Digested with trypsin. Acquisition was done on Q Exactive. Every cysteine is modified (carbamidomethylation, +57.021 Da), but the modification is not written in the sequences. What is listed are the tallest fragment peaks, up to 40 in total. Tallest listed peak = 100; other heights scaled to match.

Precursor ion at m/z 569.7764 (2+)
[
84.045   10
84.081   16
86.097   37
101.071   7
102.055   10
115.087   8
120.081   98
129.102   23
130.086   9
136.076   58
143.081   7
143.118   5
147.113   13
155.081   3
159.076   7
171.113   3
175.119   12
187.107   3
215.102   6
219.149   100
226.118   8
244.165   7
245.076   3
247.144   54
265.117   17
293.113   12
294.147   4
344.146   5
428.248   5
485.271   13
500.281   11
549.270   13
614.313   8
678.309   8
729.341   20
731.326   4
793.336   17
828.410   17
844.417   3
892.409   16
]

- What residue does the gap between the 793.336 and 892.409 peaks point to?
  The observed gap, 99.073, agrees with the residue mass of valine (V), 99.068.

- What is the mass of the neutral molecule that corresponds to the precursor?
  In daltons, 1137.538, from (m/z − 1.00728) × 2.

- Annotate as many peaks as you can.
  y1 147.113; y2 294.147; y5 549.270; y6 678.309; y7 793.336; y8 892.409; b2 247.144; y1-H2O 129.102; y1-NH3 130.086; y4-CH4SO 428.248; y5-CH4SO 485.271; y6-CH4SO 614.313; y7-CH4SO 729.341; y8-CH4SO 828.410; a2 219.149; internal-GP 155.081; internal-VD-CO 187.107; internal-VD 215.102; internal-DE 245.076; internal-VDE 344.146; imm E-H2O 84.045; imm K-NH3 84.081; imm E 102.055; imm F 120.081

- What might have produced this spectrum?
  VFVDEGPTM(ox)K (0.99)

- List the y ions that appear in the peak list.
  y1, y2, y5, y6, y7 and y8.